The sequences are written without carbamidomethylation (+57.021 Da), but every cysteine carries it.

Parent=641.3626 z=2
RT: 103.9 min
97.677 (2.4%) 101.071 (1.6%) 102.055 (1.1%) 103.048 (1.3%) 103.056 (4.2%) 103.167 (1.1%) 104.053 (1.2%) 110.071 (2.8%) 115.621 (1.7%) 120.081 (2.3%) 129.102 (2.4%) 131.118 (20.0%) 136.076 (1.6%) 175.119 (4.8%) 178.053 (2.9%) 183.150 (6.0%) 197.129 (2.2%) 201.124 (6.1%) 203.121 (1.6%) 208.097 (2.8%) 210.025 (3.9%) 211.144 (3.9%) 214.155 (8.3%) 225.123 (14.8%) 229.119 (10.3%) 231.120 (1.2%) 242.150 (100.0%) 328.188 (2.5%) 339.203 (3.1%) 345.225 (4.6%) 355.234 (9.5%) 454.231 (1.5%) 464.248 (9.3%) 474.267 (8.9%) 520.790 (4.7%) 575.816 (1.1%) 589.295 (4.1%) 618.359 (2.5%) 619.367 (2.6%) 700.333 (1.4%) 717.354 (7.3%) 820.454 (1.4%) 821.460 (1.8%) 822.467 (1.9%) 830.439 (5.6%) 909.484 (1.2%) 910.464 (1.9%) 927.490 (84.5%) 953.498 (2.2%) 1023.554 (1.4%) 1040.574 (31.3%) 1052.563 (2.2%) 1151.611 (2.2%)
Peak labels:
b2 242.150
y8 927.490
y9 1040.574
b2-NH3 225.123
b3 355.234
y8^2 464.248
y4 474.267
a2 214.155
y6 717.354
LP-CO internal 183.150
y7 830.439
y1 175.119
y9^2 520.790
y3 345.225
y5 589.295
LP internal 211.144
QLP internal 339.203
y10-NH3 1151.611
y8-NH3 910.464
imm Q 101.071
PLQD internal 454.231
y9-NH3 1023.554
y6-NH3 700.333
y8-H2O 909.484
imm E 102.055
y10-H2O^2 575.816
Suggested sequence: IQLPLQDEGLR
Match probability: 99%
Theoretical neutral mass: 1280.7089 Da; Precursor mass error: +1.4 ppm; Protein match: Potassium voltage-gated channel, putative (LtaPh_1915600, A0A640KG64); Precursor neutral mass: 1280.711 Da

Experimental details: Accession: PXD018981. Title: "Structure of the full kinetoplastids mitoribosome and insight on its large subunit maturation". Species in the dataset: Leishmania tarentolae and Trypanosoma cruzi cruzi. Cleaved with trypsin. Mass spectrometer: Q Exactive. Fragmentation method: HCD.